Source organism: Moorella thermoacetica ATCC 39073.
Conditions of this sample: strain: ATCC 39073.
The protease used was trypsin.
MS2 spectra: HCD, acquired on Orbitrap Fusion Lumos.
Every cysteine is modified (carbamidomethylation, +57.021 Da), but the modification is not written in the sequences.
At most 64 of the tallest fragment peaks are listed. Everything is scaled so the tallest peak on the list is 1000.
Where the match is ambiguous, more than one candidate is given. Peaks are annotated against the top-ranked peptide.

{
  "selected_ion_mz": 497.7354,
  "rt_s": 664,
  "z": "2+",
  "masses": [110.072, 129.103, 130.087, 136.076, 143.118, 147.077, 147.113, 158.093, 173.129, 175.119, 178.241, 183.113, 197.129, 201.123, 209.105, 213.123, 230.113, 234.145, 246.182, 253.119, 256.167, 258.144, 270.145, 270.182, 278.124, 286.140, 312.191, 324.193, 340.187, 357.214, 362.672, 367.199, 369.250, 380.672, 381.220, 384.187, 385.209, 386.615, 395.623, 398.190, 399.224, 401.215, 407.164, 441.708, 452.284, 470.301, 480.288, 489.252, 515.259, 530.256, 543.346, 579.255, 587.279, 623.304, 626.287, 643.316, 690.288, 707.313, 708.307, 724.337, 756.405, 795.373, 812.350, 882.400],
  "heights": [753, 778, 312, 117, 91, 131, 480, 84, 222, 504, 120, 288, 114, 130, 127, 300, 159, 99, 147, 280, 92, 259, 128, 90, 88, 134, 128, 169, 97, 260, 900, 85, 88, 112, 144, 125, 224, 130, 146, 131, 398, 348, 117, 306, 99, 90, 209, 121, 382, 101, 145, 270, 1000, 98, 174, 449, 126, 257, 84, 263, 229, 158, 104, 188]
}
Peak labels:
m/z 147.08: a2
m/z 158.09: y1-NH3
m/z 175.12: y1
m/z 270.15: b3-H2O
m/z 515.26: y4-CH4SO
m/z 579.26: y4
m/z 643.32: y5-CH4SO
m/z 690.29: y5-NH3
m/z 707.31: y5
m/z 756.41: y6-CH4SO
Suggested sequence: SSLQEQM(ox)R
Match probability: 90%
Mods: oxidation on M7 | Chemical formula: C38H67N13O16S | Calculated monoisotopic mass: 993.4549 Da | Precursor error: +1.3 ppm | Share of listed intensity explained: 18% | Bonds covered: 3 of 7 | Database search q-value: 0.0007